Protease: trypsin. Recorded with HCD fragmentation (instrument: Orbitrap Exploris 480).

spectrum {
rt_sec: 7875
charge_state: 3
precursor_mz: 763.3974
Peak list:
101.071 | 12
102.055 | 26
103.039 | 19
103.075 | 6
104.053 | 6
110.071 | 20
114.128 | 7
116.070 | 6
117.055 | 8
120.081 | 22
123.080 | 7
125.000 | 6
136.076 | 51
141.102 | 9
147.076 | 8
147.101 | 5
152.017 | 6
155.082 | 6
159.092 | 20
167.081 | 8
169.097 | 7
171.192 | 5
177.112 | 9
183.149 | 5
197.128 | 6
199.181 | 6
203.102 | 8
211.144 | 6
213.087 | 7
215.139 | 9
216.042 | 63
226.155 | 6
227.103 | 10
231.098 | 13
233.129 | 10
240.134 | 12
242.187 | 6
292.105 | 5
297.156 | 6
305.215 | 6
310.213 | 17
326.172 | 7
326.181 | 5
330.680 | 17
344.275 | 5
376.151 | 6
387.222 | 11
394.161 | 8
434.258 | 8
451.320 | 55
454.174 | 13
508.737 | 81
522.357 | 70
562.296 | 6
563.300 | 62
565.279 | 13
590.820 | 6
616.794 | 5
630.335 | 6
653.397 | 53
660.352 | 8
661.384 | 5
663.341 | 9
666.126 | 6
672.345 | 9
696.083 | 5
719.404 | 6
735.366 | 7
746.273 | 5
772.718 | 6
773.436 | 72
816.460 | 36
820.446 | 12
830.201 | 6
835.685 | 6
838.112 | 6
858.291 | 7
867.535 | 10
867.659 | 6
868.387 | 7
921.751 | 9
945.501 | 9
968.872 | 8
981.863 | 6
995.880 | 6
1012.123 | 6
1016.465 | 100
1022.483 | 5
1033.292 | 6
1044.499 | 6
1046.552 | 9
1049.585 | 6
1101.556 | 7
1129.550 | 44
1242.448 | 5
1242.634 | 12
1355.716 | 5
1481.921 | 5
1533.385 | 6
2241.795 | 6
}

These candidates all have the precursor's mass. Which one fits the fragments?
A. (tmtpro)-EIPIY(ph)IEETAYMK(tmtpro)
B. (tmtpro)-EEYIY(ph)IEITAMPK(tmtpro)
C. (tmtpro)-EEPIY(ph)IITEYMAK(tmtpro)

C = (tmtpro)-EEPIY(ph)IITEYMAK(tmtpro).

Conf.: 99%
Matched peaks: 102.06: immonium E | 104.05: immonium M | 136.08: immonium Y | 183.15: int. PI-CO | 197.13: int. IT-H2O | 203.10: int. TE-CO | 211.14: int. PI | 213.09: int. TE-H2O | 215.14: int. IT | 216.04: immonium Y(ph) | 227.10: int. EP | 231.10: int. TE | 305.22: intact tag | 376.15: int. TEY-H2O | 394.16: int. TEY | 434.26: b1 | 451.32: y1 | 454.17: int. PIY(ph) | 522.36: y2 | 563.30: b2 | 653.40: y3 | 660.35: b3 | 773.44: b4 | 816.46: y4 | 945.50: y5 | 1016.47: b5 | 1046.55: y6 | 1101.56: a6 | 1129.55: b6 | 1242.63: b7